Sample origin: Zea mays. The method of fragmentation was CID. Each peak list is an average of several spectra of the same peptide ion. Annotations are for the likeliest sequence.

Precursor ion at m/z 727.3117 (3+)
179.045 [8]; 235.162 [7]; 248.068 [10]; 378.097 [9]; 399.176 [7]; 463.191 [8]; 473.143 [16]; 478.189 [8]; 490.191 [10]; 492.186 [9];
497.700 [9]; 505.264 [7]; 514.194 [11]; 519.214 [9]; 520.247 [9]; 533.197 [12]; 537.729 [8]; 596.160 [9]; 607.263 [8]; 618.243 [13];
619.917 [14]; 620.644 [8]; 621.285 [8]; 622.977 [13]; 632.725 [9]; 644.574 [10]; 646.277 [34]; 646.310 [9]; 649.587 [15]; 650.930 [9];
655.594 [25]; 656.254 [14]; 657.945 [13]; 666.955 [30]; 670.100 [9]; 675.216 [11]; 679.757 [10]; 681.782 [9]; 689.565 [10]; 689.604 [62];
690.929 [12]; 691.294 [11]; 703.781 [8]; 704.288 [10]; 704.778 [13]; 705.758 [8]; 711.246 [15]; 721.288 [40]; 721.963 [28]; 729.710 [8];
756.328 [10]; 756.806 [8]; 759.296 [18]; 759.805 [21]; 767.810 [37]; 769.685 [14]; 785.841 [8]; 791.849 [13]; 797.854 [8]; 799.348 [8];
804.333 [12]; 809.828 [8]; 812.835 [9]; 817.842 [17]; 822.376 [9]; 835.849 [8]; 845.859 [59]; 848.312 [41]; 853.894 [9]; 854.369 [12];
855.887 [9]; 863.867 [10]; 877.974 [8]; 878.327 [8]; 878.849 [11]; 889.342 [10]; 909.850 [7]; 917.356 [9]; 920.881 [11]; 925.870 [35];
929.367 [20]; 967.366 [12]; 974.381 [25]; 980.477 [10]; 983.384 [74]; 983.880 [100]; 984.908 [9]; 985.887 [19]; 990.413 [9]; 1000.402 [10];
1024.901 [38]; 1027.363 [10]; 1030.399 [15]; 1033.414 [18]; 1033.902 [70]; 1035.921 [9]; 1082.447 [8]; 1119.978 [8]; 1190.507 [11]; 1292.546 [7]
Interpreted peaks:
mz,ion
473.143,y3 +MC(cam)Y
711.246,y5 +TH
848.312,y6 +H
1190.507,y9 +TQI
703.781,y11^2 +DT
767.810,y12^2 +Q
845.859,y14^2 +GV
925.870,y15^2 +C(cam)
983.384,y16^2 +N(deam)
1033.902,y17^2 +T
689.604,y17^3
490.191,b4
646.277,b6 +GV
889.342,b8 +QD
990.413,b9 +T
785.841,b14^2
854.369,b15^2 +H
759.296,y12-17^2
917.356,y15-17^2
974.381,y16-18^2
1024.901,y17-18^2
756.328,b7-18
721.288,parent-18^3
704.288,y11^2+i
704.778,y11^2+2i
759.805,y12-17^2+i
983.880,y16^2+i
Candidates:
1. ITN(deam)C(cam)GVQDTTQIHTHMC(cam)Y (99%)
Mods: deamidation on N3, carbamidomethylation on C4 and carbamidomethylation on C17
Chemical formula: C89H138N26O32S3
Theoretical neutral mass: 2178.9133 Da
Share of listed intensity explained: 50%
Bonds covered: 12 of 17
Residues the ladder does not order: G5-V6, T10-I12, M16-Y18